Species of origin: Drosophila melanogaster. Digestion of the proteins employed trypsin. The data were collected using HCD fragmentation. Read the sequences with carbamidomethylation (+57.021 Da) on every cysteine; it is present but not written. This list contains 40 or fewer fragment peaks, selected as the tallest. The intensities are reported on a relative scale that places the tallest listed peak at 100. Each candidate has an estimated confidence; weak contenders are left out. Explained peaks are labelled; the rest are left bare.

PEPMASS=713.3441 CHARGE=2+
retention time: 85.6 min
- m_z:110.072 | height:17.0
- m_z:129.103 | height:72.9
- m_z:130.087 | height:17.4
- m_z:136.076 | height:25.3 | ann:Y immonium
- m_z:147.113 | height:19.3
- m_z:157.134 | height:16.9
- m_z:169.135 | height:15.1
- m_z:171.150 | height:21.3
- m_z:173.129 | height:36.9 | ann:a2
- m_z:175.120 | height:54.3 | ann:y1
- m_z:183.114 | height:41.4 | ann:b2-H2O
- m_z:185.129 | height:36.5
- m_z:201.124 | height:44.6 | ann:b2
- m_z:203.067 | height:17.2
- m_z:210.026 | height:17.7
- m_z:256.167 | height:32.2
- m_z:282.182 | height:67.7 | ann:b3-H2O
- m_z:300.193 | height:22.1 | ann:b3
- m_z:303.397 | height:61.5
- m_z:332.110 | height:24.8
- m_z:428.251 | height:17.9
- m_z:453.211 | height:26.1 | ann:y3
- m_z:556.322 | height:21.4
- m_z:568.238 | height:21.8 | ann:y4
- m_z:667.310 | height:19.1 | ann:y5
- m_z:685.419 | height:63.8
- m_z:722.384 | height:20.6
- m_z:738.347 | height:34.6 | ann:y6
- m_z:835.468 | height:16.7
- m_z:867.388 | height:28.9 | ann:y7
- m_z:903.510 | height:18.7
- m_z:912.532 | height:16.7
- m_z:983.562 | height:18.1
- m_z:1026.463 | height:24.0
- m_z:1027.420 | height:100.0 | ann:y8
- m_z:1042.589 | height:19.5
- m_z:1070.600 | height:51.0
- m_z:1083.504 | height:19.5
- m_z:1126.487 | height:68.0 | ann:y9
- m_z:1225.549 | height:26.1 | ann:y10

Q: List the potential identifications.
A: VTVVCEAVDYDR
Estimated confidence: near certain
Runners-up: none found